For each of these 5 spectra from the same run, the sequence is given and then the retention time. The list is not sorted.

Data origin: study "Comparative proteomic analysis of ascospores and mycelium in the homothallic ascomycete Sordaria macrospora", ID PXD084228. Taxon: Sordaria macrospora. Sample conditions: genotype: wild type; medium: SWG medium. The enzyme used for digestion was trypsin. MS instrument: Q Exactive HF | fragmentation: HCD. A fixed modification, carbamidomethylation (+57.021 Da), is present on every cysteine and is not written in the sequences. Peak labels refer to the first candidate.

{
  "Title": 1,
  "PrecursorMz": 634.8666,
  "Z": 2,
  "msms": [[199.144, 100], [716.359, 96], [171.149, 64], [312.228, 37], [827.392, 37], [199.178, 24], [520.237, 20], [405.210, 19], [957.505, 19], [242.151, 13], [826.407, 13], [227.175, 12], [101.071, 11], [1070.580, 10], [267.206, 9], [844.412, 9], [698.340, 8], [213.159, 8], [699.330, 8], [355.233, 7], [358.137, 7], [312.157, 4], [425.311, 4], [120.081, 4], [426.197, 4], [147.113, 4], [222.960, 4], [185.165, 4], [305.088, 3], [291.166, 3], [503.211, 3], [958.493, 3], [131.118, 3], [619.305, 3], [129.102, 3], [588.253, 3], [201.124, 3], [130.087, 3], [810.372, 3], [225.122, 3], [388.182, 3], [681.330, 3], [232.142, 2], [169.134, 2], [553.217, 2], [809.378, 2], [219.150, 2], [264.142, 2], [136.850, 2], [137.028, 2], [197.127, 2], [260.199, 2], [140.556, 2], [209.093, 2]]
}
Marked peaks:
  147.113 y1
  291.166 y3
  405.210 y4
  520.237 y5
  619.305 y6
  716.359 y7
  844.412 y8
  957.505 y9
  1070.580 y10
  199.144 b2
  312.228 b3
  425.311 b4
  129.102 y1-H2O
  130.087 y1-NH3
  388.182 y4-NH3
  503.211 y5-NH3
  698.340 y7-H2O
  699.330 y7-NH3
  826.407 y8-H2O
  827.392 y8-NH3
  171.149 a2
  169.134 internal PV-CO
  185.165 internal VI-CO
  197.127 internal PV
  213.159 internal VI
  227.175 internal II
  242.151 internal IQ
  312.157 internal PVD
  355.233 internal IIQ
  426.197 internal PVDN
  101.071 imm Q
Peptide call: VVIIQPVDNGSK - 99%
Retention time: 29.6 min

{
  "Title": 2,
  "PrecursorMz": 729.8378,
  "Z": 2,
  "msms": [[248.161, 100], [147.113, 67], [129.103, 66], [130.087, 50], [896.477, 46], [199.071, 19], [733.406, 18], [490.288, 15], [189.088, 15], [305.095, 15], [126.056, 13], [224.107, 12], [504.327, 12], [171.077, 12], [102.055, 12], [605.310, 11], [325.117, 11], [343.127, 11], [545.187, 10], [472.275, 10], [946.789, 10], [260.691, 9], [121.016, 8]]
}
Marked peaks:
  147.113 y1
  248.161 y2
  490.288 y4
  605.310 y5
  733.406 y6
  896.477 y7
  129.103 y1-H2O
  130.087 y1-NH3
  472.275 y4-H2O
  199.071 b2-H2O
  343.127 b4-H2O
  545.187 b6-H2O
  102.055 a1
  189.088 a2
Peptide call: ESSGSDYKDEITK - 99%
Retention time: 15.6 min

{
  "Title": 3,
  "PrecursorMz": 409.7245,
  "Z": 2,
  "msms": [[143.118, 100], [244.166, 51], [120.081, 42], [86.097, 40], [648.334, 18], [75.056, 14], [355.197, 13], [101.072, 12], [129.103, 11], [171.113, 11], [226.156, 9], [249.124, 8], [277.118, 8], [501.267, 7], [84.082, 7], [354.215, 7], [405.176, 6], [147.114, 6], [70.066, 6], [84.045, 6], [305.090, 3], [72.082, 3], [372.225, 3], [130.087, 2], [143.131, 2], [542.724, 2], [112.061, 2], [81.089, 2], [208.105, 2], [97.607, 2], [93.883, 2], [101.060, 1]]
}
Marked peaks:
  147.114 y1
  244.166 y2
  372.225 y3
  501.267 y4
  648.334 y5
  171.113 b2
  129.103 y1-H2O
  130.087 y1-NH3
  226.156 y2-H2O
  354.215 y3-H2O
  355.197 y3-NH3
  143.118 a2
  249.124 internal FE-CO
  277.118 internal FE
  405.176 internal FEQ
  70.066 imm P
  84.045 imm E-H2O
  84.082 imm K-NH3
  86.097 imm L/I
  101.072 imm Q
  120.081 imm F
Peptide call: GIFEQPK - 99%
Retention time: 20.6 min

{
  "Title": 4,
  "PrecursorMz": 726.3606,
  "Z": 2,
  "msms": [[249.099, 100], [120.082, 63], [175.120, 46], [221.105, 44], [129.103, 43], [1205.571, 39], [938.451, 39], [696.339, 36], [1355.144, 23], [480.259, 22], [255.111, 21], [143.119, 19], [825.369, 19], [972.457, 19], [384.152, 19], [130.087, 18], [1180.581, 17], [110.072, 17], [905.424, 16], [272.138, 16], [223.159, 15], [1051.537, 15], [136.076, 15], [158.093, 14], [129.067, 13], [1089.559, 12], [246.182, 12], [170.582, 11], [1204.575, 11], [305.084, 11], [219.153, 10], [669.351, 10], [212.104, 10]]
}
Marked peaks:
  175.120 y1
  480.259 y4
  696.339 y6
  825.369 y7
  938.451 y8
  1051.537 y9
  1180.581 y10
  272.138 b2
  972.457 b8
  158.093 y1-NH3
  255.111 b2-NH3
  384.152 b3-NH3
  120.082 imm F
Peptide call: DREILESEFGTR - 99%
Retention time: 38.4 min

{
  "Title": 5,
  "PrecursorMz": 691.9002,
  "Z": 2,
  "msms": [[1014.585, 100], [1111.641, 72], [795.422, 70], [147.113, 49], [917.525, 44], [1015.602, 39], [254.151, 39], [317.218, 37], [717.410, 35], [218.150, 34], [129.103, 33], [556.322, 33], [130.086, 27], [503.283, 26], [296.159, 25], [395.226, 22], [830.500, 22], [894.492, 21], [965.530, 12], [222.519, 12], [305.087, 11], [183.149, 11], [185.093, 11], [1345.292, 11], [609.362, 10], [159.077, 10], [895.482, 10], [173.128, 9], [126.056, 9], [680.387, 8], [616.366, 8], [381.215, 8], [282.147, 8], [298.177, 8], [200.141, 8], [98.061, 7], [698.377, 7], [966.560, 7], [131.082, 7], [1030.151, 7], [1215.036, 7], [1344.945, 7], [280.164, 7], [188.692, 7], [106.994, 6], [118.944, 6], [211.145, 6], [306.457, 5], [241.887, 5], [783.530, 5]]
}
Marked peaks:
  147.113 y1
  218.150 y2
  317.218 y3
  503.283 y5
  616.366 y6
  717.410 y7
  830.500 y8
  917.525 y9
  1014.585 y10
  1111.641 y11
  556.322 y11(2+)
  159.077 b2
  129.103 y1-H2O
  130.086 y1-NH3
  200.141 y2-H2O
  254.151 b3-H2O
  131.082 a2
  183.149 internal LP-CO
  185.093 internal PS
  211.145 internal LP
  280.164 internal SLP-H2O
  282.147 internal PPS
  298.177 internal SLP
  395.226 internal SLPP
  609.362 internal PPSLTI
Peptide call: ASLPPSLTIADVAK - 99%
Retention time: 52.2 min